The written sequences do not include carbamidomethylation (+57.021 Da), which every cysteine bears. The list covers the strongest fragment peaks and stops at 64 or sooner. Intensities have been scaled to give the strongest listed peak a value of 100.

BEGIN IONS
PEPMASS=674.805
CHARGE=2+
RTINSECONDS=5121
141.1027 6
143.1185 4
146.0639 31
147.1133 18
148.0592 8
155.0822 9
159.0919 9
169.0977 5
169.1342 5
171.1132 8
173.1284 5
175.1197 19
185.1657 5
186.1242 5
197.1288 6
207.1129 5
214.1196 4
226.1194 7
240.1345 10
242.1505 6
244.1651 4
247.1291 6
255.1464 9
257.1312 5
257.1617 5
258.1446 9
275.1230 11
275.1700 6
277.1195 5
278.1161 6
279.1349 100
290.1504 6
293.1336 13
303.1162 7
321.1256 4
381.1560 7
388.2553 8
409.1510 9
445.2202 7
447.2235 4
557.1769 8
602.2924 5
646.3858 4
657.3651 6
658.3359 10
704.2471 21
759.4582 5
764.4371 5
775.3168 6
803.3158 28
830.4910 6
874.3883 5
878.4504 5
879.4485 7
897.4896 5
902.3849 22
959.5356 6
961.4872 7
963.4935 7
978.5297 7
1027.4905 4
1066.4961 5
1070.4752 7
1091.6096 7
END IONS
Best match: SDCHGFVVPAPY [0.75]
Measured neutral mass: 1347.595 Da
Fragment annotation: y2 279.13, y4 447.22, b5 557.18, b6 704.25, b7 803.32, b8 902.38, b10 1070.48, a7 775.32, a8 874.39

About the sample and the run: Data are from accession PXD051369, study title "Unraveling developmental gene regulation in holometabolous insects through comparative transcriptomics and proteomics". Sample: Bombyx mori. Digestion of the proteins employed trypsin. MS2 spectra: HCD, acquired on Orbitrap Exploris 480.